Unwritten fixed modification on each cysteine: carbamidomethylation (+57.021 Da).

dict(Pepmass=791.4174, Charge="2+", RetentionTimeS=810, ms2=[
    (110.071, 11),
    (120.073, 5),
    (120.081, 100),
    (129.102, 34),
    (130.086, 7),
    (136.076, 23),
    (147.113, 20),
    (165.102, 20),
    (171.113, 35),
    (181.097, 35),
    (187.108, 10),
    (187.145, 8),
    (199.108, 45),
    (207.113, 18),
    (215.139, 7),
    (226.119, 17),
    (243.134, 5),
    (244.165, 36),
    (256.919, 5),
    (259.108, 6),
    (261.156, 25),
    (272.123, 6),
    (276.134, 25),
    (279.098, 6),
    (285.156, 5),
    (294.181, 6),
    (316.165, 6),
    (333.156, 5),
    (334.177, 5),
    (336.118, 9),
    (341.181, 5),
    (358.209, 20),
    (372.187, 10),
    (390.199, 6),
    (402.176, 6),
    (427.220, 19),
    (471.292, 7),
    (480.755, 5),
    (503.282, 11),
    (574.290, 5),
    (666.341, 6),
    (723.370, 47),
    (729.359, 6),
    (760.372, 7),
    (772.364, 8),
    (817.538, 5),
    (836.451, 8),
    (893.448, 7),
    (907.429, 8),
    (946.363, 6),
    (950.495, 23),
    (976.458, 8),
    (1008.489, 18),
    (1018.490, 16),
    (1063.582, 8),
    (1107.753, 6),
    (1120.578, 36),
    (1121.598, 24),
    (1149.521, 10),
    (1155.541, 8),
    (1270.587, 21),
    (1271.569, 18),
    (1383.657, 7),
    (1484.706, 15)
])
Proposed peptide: VSFQGLNIGYIENK
Certainty: 99%
PTMs: none
Elemental formula: C72H112N18O22
Monoisotopic mass: 1580.8199 Da
Mass error: +0.2 ppm
Share of listed intensity explained: 38%
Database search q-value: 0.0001
Measured neutral mass: 1580.820 Da
Residues whose order the peaks leave open: V1-S2, Q4-G5
Peak annotations:
m/z 120.081: imm(F)
m/z 129.102: y1-H2O
m/z 130.086: y1-NH3
m/z 136.076: imm(Y)
m/z 147.113: y1
m/z 187.108: b2
m/z 261.156: y2
m/z 285.156: internal-GLN
m/z 316.165: b3-H2O
m/z 333.156: internal-FQG
m/z 334.177: b3
m/z 372.187: y3-H2O
m/z 390.199: y3
m/z 503.282: y4
m/z 666.341: y5
m/z 723.370: y6
m/z 729.359: b7-NH3
m/z 836.451: y7
m/z 950.495: y8
m/z 1063.582: y9

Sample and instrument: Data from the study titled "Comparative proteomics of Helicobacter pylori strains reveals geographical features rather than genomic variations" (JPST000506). Experimental condition: organism: Helicobacter pylori. Digested with trypsin.